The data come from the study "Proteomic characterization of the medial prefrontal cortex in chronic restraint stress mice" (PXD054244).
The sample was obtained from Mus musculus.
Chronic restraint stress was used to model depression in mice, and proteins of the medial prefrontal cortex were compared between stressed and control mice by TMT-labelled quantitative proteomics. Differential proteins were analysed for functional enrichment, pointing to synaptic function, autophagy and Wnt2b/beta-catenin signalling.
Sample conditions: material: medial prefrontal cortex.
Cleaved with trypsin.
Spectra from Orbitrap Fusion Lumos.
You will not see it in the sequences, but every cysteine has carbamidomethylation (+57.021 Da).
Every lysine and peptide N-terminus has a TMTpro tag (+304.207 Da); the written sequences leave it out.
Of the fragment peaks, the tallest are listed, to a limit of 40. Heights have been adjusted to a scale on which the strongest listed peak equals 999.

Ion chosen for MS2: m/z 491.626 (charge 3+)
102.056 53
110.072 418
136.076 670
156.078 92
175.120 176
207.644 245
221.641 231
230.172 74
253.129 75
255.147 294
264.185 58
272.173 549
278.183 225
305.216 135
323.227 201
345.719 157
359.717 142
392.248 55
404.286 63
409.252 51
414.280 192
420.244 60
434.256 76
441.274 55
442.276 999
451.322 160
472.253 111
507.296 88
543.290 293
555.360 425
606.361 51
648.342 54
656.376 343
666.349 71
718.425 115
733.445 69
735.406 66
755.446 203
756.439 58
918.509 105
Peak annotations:
y1	175.120
y2	272.173
y4	472.253
y5	543.290
y6	656.376
y7	755.446
y8	918.509
b1	442.276
b1(2+)	221.641
b2	555.360
b2(2+)	278.183
b3	718.425
b3(2+)	359.717
b4(2+)	409.252
y2-17	255.147
y9-18(2+)	507.296
a1	414.280
imm(E)	102.056
imm(H)	110.072
imm(Y)	136.076
tag ion	305.216
Suggested sequence: HLYVLAAEPR - confident
Modifications: only the fixed ones
Protein: Anaphase-promoting complex subunit 1 (Anapc1, P53995)
Location: 1608-1617
Species: Mus musculus
Stretches of unproven order: A7-E8